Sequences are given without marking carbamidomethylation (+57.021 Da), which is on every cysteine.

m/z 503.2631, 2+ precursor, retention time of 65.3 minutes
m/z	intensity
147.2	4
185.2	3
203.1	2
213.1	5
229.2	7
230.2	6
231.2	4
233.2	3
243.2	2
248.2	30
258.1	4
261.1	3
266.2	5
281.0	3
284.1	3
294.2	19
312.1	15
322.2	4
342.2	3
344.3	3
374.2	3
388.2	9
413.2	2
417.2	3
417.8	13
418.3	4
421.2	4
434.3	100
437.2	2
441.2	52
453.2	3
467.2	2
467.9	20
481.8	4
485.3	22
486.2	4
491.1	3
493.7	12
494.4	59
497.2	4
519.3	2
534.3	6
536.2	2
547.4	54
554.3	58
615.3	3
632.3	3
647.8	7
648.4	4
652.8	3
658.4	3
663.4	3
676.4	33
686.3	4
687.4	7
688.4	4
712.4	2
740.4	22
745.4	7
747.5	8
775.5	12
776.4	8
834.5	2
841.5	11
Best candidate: ETVELWTK
Est. probability: 0.99
PTMs: none
Precursor error: -6.2 ppm
Cleavages seen: 6 of 7
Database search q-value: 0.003
Protein match: 50S ribosomal protein L10 (AB1Y20_014309, A0AB34IFW6)
Position in protein: 125-132
Taxon: Prymnesium parvum
Order not fixed by the main ion series: E1-T2
Peak annotations:
147.2: y1
248.2: y2
434.3: y3
547.4: y4
676.4: y5
775.5: y6
388.2: y6(2+)
417.2: y3-17
658.4: y5-18
213.1: b2-18
312.1: b3-18
441.2: b4-18
554.3: b5-18
740.4: b6-18
841.5: b7-18
203.1: a2
494.4: prec-18(2+)

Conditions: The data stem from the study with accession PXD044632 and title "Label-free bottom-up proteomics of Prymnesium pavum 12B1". Biological source: Prymnesium parvum. The sample: strain: 12B1; material: lyophilized cell pellet; extract: tryptic peptides (urea/SDS lysate). Proteins were subjected to digestion with trypsin. Acquired on Orbitrap Fusion with CID. Expect fragment mass errors of up to 0.5 m/z.